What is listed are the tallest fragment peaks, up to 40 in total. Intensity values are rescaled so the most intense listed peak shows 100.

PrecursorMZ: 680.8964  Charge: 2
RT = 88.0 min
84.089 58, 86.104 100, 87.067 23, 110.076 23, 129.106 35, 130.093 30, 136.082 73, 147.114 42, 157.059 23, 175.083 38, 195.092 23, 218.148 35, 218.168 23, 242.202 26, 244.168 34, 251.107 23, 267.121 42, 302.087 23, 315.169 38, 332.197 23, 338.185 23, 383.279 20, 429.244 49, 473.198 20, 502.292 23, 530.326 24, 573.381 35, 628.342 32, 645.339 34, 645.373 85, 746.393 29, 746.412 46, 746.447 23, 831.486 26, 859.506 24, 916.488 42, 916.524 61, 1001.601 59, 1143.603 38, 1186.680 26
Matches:
1. RLIFDTIGLNAK 99%
PTMs: none
Formula: C62H105N17O17
Error: -6.7 ppm
Matched intensity: 39%
Cleavages seen: 9 of 11
Stretches of unproven order: R1-I3
Peak assignments: b5 at 645.373 | b8 at 916.524 | b6 at 746.412 | y1 at 147.114 | y3-NH3 at 315.169 | y1-H2O at 129.106 | y2 at 218.148 | b5-NH3 at 628.342 | y11-H2O at 1186.680 | a2 at 242.202 | y8 at 831.486 | b7 at 859.506 | b4 at 530.326 | y5 at 502.292 | y3 at 332.197 | b3 at 383.279

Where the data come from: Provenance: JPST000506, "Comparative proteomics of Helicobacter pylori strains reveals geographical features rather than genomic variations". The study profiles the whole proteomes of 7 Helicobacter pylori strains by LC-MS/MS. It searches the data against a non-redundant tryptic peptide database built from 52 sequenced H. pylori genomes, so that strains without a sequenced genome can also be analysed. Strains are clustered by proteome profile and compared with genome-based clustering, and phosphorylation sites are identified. The sample: organism: Helicobacter pylori. Digested with trypsin.